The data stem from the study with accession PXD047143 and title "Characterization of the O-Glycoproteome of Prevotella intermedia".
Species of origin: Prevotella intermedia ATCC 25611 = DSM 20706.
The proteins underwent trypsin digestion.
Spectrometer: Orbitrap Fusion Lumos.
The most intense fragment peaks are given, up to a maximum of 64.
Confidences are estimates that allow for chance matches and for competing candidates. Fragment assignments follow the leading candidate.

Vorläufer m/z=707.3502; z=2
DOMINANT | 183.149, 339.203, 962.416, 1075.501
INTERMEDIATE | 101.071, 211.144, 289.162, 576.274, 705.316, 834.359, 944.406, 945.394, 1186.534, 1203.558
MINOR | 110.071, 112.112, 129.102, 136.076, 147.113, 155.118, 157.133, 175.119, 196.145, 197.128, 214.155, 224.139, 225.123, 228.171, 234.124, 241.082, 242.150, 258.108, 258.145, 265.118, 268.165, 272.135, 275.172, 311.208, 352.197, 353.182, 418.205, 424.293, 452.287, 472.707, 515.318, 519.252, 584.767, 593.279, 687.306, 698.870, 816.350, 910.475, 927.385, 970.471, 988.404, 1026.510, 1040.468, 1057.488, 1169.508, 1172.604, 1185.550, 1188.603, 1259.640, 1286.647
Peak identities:
175.119 → y1
289.162 → y2
418.205 → y3
519.252 → y4
576.274 → y5
705.316 → y6
834.359 → y7
962.416 → y8
1075.501 → y9
1203.558 → y10
211.144 → b2
339.203 → b3
452.287 → b4
272.135 → y2-NH3
687.306 → y6-H2O
816.350 → y7-H2O
944.406 → y8-H2O
945.394 → y8-NH3
472.707 → y8-H2O^2+
1057.488 → y9-H2O
1185.550 → y10-H2O
1186.534 → y10-NH3
593.279 → y10-H2O^2+
183.149 → a2
311.208 → a3
424.293 → a4
214.155 → internal LQ-CO
242.150 → internal LQ
258.108 → internal QE
101.071 → immonium Q
Hits: {"[Delta:H(2)C(2)]-ALQIQEEGTENR": "85%"}
Calculated mass: 1412.6896 Da; Precursor error: -2.6 ppm; Bonds covered: 10 of 11